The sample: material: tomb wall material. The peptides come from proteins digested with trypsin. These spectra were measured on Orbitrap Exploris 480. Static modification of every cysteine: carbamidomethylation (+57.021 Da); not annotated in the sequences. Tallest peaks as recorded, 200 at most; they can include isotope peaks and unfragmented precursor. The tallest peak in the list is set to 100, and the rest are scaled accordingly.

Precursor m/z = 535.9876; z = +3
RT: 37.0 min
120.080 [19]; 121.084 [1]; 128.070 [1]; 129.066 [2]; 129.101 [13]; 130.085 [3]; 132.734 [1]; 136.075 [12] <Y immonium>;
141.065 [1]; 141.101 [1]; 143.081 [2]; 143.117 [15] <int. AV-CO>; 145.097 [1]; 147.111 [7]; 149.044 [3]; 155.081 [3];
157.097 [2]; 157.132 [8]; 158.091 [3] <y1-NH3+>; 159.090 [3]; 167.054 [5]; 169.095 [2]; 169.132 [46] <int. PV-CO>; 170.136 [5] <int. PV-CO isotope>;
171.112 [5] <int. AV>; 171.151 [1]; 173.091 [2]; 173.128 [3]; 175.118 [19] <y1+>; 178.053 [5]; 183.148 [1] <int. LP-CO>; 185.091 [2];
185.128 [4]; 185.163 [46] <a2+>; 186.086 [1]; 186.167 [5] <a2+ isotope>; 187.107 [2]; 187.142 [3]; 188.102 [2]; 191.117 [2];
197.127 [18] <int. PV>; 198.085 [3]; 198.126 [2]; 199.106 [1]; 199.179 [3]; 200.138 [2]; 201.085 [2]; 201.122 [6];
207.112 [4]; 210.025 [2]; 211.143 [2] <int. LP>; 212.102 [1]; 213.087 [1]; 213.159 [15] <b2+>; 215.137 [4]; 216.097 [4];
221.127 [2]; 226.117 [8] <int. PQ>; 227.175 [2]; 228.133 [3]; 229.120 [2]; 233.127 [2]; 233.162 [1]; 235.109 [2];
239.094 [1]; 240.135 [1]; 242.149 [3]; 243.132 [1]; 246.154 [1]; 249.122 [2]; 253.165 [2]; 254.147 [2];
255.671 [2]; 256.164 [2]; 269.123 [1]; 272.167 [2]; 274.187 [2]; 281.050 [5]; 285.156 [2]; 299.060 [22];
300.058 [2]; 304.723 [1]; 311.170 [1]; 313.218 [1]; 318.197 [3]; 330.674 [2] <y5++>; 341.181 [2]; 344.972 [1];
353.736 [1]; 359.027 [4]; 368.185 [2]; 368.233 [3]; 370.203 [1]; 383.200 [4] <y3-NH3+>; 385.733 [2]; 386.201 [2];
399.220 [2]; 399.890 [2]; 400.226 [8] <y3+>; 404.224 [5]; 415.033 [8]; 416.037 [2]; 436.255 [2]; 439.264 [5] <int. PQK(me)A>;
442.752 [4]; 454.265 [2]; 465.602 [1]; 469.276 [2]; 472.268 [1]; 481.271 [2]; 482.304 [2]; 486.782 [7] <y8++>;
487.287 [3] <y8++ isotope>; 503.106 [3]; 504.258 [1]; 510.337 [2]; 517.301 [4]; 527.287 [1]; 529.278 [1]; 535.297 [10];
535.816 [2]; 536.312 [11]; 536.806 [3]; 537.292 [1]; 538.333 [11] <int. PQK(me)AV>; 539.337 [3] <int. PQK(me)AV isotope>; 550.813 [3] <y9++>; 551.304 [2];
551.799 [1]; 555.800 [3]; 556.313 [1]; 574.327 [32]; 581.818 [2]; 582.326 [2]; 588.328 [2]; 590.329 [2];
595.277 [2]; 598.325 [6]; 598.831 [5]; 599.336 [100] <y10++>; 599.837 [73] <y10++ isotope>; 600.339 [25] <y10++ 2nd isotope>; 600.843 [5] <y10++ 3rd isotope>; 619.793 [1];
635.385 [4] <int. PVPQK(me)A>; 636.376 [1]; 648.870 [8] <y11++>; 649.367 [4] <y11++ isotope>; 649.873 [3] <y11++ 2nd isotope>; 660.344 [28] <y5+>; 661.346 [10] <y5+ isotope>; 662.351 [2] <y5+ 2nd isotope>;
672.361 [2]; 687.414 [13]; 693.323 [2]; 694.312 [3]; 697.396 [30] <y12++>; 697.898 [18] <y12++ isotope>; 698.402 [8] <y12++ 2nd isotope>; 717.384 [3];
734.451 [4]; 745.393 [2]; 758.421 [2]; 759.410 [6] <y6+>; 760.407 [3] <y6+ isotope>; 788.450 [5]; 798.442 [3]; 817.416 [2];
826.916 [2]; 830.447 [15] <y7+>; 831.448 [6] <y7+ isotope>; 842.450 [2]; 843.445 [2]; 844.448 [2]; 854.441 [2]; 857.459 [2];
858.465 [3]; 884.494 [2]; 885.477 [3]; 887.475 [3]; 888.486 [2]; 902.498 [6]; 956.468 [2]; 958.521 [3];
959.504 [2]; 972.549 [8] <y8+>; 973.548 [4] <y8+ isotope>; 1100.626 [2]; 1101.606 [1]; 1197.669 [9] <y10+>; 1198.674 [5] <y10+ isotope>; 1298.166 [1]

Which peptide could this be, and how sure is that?
VLPVPQK(me)AVPYPQR
Reliability: 90%

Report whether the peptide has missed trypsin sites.
Count: 0.

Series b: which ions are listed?
b2.